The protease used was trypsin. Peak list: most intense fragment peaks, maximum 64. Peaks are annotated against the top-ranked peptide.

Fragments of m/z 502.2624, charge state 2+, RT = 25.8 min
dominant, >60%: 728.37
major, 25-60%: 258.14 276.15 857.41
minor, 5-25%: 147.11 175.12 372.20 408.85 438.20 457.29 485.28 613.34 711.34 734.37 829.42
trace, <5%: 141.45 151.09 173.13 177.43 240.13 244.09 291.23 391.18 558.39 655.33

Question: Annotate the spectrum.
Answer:
* 147.11 = y1 +K
* 276.15 = y2 +E
* 391.18 = y3 +D
* 372.20 = b3 +RNT
* 485.28 = b4 +I
* 613.34 = b5 +Q
* 728.37 = b6 +D
* 857.41 = b7 +E
* 258.14 = y2-H2O
* 829.42 = y7-H2O
* 711.34 = b6-NH3
* 457.29 = a4
* 244.09 = int QD

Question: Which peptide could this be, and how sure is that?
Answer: RNTIQDEK, probability 99%

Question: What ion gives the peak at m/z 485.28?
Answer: The signal at m/z 485.28 corresponds to b4, namely the first 4 residues (RNTI), charge 1+.

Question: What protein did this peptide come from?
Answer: Heat shock 70 kDa protein 1 (HSP70-1, P22953), residues 556 to 563 (other genes whose proteins hold it: 1).

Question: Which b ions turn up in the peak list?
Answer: b3, b4, b5, b6 and b7.